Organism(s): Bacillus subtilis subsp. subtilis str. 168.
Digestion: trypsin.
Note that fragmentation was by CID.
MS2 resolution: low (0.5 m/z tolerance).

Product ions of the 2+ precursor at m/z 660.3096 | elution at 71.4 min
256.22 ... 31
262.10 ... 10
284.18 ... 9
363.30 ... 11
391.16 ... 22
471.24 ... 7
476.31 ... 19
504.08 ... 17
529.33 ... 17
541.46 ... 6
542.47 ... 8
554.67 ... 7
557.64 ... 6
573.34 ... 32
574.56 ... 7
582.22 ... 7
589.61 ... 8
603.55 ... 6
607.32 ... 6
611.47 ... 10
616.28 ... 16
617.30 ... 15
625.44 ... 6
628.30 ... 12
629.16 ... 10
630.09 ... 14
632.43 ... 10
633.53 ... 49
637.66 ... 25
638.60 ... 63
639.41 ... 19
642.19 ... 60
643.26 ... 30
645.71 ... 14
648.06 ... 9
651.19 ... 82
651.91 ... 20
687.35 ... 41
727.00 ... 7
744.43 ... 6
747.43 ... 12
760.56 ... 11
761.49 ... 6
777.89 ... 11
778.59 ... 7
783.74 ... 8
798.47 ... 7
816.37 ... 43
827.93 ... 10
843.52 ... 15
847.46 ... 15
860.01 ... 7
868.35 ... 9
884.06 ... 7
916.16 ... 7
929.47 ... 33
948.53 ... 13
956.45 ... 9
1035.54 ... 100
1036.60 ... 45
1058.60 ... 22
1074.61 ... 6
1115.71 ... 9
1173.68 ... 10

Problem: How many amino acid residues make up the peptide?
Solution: 11 residues long.

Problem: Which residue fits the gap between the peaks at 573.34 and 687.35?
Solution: Measured gap 114.01 versus residue mass 114.04: a match to asparagine (N).

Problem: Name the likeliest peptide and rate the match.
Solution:
1. (cam)-FGELENPDDVK (85%)

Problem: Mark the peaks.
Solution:
262.10: b2+
363.30: a3+
391.16: b3+
476.31: y4+ or a4+
573.34: y5+
651.19: precursor-H2O++
687.35: y6+
747.43: b6+
798.47: y7-H2O+
816.37: y7+
929.47: y8+
1058.60: y9+
1074.61: b9+

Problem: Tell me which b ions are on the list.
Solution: b2, b3, b6 and b9.

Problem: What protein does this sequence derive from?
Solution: Uncharacterized protein YxjG (yxjG, P42318), residues 315 to 325.